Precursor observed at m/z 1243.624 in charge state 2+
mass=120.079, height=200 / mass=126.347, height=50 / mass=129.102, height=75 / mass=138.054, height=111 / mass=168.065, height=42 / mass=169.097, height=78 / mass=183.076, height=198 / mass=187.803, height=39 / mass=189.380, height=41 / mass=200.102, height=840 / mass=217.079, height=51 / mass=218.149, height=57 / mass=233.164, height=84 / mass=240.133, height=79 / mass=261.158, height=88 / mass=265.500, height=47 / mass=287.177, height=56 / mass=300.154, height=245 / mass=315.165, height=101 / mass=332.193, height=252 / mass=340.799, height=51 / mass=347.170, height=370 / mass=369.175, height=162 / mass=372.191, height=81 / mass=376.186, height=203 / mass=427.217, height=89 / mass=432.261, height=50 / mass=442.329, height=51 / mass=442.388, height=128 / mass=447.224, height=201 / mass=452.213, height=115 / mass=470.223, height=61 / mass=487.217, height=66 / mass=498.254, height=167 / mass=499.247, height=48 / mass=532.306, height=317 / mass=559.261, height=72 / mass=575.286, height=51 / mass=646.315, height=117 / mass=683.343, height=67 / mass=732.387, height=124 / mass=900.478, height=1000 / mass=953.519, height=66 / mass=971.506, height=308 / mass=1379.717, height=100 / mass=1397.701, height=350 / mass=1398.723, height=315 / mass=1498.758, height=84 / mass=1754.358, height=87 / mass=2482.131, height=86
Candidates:
1. AQFLDALNDTPSLEAPAAETVNAK (confident)
Molecular formula: C108H172N28O39; Calculated mass: 2485.2336 Da; Bond coverage: 12 of 23; From protein: Cytoplasmic filament protein A (HMPREF9195_01618, A0AA87TEN0); Location: 624-647
Annotation:
ion	m/z
imm F	120.079
y1-H2O	129.102
int(AP)	169.097
b2-NH3	183.076
b2	200.102
int(DT)	217.079
y2	218.149
int(FL-CO)	233.164
int(APA)	240.133
int(FL)	261.158
int(LDA)	300.154
y3-NH3	315.165
y3	332.193
b3	347.170
int(EAPA)	369.175
int(FLD)	376.186
int(PSLE)	427.217
int(FLDA)	447.224
int(PAAET)	470.223
int(PSLEA)	498.254
y5	532.306
b5	575.286
b6	646.315
y7	732.387
y9	900.478
y10-H2O	953.519
y10	971.506
y14-H2O	1379.717
y14	1397.701
y15	1498.758

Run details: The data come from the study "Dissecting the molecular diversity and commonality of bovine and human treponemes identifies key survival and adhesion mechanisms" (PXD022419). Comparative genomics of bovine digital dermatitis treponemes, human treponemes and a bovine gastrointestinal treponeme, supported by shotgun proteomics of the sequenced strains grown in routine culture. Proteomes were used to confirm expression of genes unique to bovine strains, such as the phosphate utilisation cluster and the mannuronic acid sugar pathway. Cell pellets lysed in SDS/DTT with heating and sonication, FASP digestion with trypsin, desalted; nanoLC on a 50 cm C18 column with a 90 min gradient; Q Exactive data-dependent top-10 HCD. The sample: material: cell pellet. Proteins were subjected to digestion with trypsin. Instrument = Q Exactive.